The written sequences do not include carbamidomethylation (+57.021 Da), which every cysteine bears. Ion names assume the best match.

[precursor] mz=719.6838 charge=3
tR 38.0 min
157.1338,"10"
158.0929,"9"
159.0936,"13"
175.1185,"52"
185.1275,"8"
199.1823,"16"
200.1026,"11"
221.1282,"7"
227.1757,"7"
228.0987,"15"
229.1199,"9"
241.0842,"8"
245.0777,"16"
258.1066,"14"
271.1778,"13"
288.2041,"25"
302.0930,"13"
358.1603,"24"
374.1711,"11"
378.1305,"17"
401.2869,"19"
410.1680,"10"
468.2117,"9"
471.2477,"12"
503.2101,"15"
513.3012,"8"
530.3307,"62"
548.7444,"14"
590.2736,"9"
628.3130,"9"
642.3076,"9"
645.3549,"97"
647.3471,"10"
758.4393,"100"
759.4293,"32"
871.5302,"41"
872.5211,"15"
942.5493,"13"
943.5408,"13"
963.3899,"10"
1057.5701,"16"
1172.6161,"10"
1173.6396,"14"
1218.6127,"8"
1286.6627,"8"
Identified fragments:
175.1185 y1 +R
288.2041 y2 +L
401.2869 y3 +L
530.3307 y4 +E
645.3549 y5 +D
758.4393 y6 +I
871.5302 y7 +L
942.5493 y8 +A
1172.6161 y10 +DD
374.1711 b4
503.2101 b5 +E
158.0929 y1-17
271.1778 y2-17
513.3012 y4-17
228.0987 b3-18
157.1338 internal AL-28
185.1275 internal AL
199.1823 internal LI-28
200.1026 internal AQ
227.1757 internal LI
229.1199 internal ID
245.0777 internal DE
258.1066 internal QE
358.1603 internal IDE
378.1305 internal FDD
410.1680 internal FFD
471.2477 internal LIDE
Ranked matches:
1. SSAQESTFFDDALIDELLR (very strong, 99%)
Modified residues: none
Cleavages seen: 11 of 18
Order not shown by the fragments: S1-Q4, S6-F9

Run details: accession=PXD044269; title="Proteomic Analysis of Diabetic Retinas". This sample is of Mus musculus origin. The proteins were cleaved with trypsin. Which instrument? LTQ Orbitrap Velos.